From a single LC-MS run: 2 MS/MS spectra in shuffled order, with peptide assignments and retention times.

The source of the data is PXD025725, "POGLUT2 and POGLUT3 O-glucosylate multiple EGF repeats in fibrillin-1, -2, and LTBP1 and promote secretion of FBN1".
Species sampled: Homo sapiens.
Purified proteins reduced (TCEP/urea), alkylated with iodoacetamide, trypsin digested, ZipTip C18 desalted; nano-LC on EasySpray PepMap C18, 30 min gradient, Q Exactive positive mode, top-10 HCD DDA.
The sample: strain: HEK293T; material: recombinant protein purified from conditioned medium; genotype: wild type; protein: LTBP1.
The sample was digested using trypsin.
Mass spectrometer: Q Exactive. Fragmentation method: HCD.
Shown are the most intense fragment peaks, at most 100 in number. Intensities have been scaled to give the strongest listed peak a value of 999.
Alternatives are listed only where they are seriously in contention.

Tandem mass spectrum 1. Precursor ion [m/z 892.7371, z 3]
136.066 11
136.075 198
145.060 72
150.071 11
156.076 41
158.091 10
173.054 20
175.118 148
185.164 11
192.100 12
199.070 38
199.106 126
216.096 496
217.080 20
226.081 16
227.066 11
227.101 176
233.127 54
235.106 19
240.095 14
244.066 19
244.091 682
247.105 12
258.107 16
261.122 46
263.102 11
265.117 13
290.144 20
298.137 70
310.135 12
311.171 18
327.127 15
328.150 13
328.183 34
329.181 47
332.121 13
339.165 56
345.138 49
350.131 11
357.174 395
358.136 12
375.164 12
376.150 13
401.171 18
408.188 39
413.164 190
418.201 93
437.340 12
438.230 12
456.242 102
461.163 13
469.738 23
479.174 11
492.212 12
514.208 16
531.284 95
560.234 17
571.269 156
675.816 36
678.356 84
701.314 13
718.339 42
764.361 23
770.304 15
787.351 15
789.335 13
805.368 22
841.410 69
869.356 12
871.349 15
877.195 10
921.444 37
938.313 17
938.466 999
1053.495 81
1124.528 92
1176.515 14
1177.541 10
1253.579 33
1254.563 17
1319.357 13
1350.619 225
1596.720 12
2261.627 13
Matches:
  [Carbamidomethyl]-DALVDFSEQYTPEADPYFIQDR, 85%
Fragment ions: {"938.47": "y7+", "244.09": "b2+", "216.10": "a2+", "357.17": "b3+", "1350.62": "y11+", "136.08": "imm Y", "413.16": "internal-PEAD", "227.10": "internal-PE", "571.27": "b5+", "175.12": "y1+", "199.11": "internal-TP", "456.24": "b4+", "531.28": "y4+", "418.20": "y3+", "1124.53": "y9+", "678.36": "y5+", "1053.50": "y8+", "145.06": "a1+", "298.14": "internal-PEA", "841.41": "y6+", "339.17": "b3-H2O+", "233.13": "internal-PY-CO", "345.14": "internal-SEQ", "329.18": "a3+", "261.12": "internal-PY", "718.34": "b6+", "408.19": "internal-PYF", "199.07": "internal-SE-H2O", "921.44": "y7-NH3+", "675.82": "y11++", "328.18": "internal-LVD", "1253.58": "y10+", "764.36": "internal-PYFIQD", "469.74": "y7++", "805.37": "b7+", "173.05": "b1+", "290.14": "y2+", "217.08": "internal-SE", "235.11": "internal-FS", "401.17": "y3-NH3+", "258.11": "internal-EQ", "226.08": "b2-H2O+", "327.13": "internal-SEQ-H2O", "787.35": "b7-H2O+", "240.10": "internal-EQ-H2O", "332.12": "internal-DFS-H2O", "328.15": "internal-TPE", "265.12": "internal-YT", "376.15": "internal-DPY", "310.14": "internal-TPE-H2O", "1596.72": "y13-H2O+", "247.11": "internal-YT-H2O", "438.23": "b4-H2O+", "479.17": "internal-DFSE", "350.13": "internal-DFS", "263.10": "internal-DF", "158.09": "y1-NH3+"}
Elution time: 20.4 minutes

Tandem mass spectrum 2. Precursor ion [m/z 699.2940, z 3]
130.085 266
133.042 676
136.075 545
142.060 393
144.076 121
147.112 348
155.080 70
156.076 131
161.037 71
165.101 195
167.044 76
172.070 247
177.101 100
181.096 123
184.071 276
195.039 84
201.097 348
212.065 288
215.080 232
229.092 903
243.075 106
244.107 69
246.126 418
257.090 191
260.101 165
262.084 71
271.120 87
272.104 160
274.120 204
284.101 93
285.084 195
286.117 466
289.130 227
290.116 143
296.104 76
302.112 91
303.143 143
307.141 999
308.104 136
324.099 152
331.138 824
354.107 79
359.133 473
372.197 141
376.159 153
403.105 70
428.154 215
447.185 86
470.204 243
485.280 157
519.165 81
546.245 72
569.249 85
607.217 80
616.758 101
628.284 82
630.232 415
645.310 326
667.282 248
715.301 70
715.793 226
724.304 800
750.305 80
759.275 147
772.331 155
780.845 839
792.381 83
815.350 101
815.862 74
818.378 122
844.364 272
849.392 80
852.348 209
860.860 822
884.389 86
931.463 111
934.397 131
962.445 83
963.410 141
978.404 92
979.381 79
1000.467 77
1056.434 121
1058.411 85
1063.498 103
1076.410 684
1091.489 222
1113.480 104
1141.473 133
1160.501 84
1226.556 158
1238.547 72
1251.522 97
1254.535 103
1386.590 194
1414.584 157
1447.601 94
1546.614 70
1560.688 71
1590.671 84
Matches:
  [Carbamidomethyl]-NGFC[Carbamidomethyl]LNTRPGYEC[Carbamidomethyl]YC[Carbamidomethyl]K, 85%
Fragment ions: {"307.14": "y2+", "229.09": "b2+", "780.85": "y12++", "860.86": "y13++", "724.30": "y11++", "1076.41": "y8+", "133.04": "imm C(cam)", "136.08": "imm Y", "359.13": "b3-NH3+", "246.13": "internal-C[Carbamidomethyl]L-CO", "630.23": "y4+", "147.11": "y1+", "201.10": "a2+", "212.07": "b2-NH3+", "130.09": "y1-NH3+", "667.28": "y10++", "172.07": "b1+", "470.20": "y3+", "289.13": "y2-H2O+", "715.79": "y11-NH3++", "852.35": "y13-NH3++", "274.12": "internal-C[Carbamidomethyl]L", "485.28": "internal-LNTR", "772.33": "y12-NH3++", "376.16": "b3+", "324.10": "internal-C[Carbamidomethyl]Y", "759.28": "y5+", "290.12": "y2-NH3+", "372.20": "internal-NTR", "308.10": "internal-FC[Carbamidomethyl]", "934.40": "y14++", "144.08": "a1+", "616.76": "y9++", "1447.60": "y11+", "447.19": "internal-PGYE", "519.17": "b4-NH3+", "607.22": "internal-PGYEC[Carbamidomethyl]", "296.10": "internal-C[Carbamidomethyl]Y-CO", "1560.69": "y12+", "715.30": "y11-H2O++", "155.08": "internal-PG"}
Elution time: 13.0 minutes